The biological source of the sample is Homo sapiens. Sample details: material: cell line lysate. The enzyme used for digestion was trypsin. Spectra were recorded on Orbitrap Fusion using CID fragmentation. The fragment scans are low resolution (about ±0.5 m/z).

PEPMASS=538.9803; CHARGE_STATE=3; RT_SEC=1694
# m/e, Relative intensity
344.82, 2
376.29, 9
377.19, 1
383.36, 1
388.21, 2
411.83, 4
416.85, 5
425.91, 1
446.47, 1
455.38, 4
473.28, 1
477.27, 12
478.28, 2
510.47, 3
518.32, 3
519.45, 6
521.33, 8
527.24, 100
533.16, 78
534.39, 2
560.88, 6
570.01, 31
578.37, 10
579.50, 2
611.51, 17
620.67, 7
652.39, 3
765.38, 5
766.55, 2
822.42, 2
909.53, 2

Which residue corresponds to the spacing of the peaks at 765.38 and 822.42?
Gap of 57.04 observed, consistent with residue mass 57.02 for glycine (G).

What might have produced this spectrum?
[TMT6plex]-FGFAIGSQTTK[TMT6plex] - 0.99

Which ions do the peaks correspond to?
376.29 y1+ | 411.83 b6++ | 416.85 y6-H2O++ | 455.38 b7++ | 477.27 y2+ | 478.28 y2+ M+1 | 510.47 b8-H2O++ | 519.45 b8++ | 533.16 precursor-H2O+++ | 560.88 b9-H2O++ | 570.01 b9++ | 578.37 y3+ | 579.50 y3+ M+1 | 611.51 b10-H2O++ or y10-NH3++ | 652.39 b4+ | 765.38 b5+ | 766.55 b5+ M+1 | 822.42 b6+ | 909.53 b7+

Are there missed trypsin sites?
None were missed.

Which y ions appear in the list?
y1, y2 and y3.